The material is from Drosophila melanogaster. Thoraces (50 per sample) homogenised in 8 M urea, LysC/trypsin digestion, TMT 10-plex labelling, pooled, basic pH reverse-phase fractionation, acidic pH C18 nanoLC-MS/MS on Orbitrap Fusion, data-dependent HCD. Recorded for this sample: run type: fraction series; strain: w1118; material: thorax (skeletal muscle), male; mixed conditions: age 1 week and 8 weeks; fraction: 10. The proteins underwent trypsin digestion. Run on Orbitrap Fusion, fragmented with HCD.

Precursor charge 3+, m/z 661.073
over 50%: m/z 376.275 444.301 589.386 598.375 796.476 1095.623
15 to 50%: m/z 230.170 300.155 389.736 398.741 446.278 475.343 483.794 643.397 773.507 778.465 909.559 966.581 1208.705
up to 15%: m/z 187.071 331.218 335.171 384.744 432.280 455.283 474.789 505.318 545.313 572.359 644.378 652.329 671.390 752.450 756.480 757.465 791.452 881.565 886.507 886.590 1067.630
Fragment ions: 376.275 y1 | 475.343 y2 | 589.386 y3 | 773.507 y5 | 886.590 y6 | 331.218 b1 | 444.301 b2 | 598.375 b4 | 796.476 b6 | 909.559 b7 | 966.581 b8 | 1095.623 b9 | 1208.705 b10 | 572.359 y3-NH3 | 643.397 y4-NH3 | 756.480 y5-NH3 | 778.465 b6-H2O | 881.565 a7 | 1067.630 a9 | 187.071 GE internal | 300.155 IGE internal | 230.170 intact tag
Best match: [+229.1629]-TLPGPTIGELIANVK[+229.1629]
Chance of being right: 99%
Explained intensity: 73% | Cleavages seen: 11 of 14 | Source protein: Probable cytochrome P450 4s3 (Cyp4s3, Q9VXY0) | Location: 34-48 | Order not fixed by the main ion series: P3-G4, P5-T6, I11-A12